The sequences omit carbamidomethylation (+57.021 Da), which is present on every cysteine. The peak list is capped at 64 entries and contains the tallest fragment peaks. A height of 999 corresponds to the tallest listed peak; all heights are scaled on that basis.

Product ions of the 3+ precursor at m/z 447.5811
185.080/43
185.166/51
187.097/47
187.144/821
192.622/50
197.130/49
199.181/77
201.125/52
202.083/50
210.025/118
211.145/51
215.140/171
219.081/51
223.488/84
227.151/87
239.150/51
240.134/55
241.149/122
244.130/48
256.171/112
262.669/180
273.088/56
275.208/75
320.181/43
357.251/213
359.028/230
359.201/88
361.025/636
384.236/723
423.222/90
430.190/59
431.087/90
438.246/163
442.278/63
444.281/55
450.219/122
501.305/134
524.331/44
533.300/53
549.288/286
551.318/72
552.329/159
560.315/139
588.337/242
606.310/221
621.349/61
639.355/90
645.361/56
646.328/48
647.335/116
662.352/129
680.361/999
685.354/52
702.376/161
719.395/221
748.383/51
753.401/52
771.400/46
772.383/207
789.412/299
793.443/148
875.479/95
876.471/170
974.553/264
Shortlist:
1) VRQPASNSGSPIK [high]
Molecular formula: C56H97N19O19
Monoisotopic mass: 1339.7208 Da
Matched intensity: 29%
Bond coverage: 8 of 12
Protein match: DNA replication licensing factor MCM3 (MCM3, P24279)
Protein's organism: Saccharomyces cerevisiae
Residues the ladder does not order: V1-Q3, P11-K13
Peak identities:
185.080/43 "?"
185.166/51 "?"
187.097/47 "?"
187.144/821 "?"
192.622/50 "b3++"
197.130/49 "?"
199.181/77 "?"
201.125/52 "?"
202.083/50 "?"
210.025/118 "?"
211.145/51 "?"
215.140/171 "?"
219.081/51 "?"
223.488/84 "?"
227.151/87 "?"
239.150/51 "b2-NH3"
240.134/55 "?"
241.149/122 "b4++"
244.130/48 "?"
256.171/112 "?"
262.669/180 "?"
273.088/56 "?"
275.208/75 "?"
320.181/43 "b6++"
357.251/213 "y3"
359.028/230 "?"
359.201/88 "?"
361.025/636 "?"
384.236/723 "b3"
423.222/90 "?"
430.190/59 "?"
431.087/90 "?"
438.246/163 "?"
442.278/63 "?"
444.281/55 "y4"
450.219/122 "?"
501.305/134 "y5"
524.331/44 "a5"
533.300/53 "?"
549.288/286 "?"
551.318/72 "?"
552.329/159 "b5"
560.315/139 "?"
588.337/242 "y6"
606.310/221 "?"
621.349/61 "b6-H2O"
639.355/90 "b6"
645.361/56 "?"
646.328/48 "?"
647.335/116 "?"
662.352/129 "?"
680.361/999 "?"
685.354/52 "y7-NH3"
702.376/161 "y7"
719.395/221 "?"
748.383/51 "?"
753.401/52 "b7"
771.400/46 "y8-H2O"
772.383/207 "y8-NH3"
789.412/299 "y8"
793.443/148 "?"
875.479/95 "?"
876.471/170 "?"
974.553/264 "?"

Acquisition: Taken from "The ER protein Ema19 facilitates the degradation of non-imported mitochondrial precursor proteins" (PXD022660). Species in the dataset: Chlamydomonas reinhardtii and Saccharomyces cerevisiae. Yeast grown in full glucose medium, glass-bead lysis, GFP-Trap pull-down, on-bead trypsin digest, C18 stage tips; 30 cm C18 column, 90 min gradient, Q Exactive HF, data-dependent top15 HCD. Experimental condition: material: cell lysate; medium: full medium with 2% glucose; extract: GFP-Trap co-immunoprecipitation, on-bead tryptic digest. The digest was prepared with trypsin. Measured on Q Exactive HF. Fragment peaks have been charge-reduced to 1+ wherever their charge could be determined.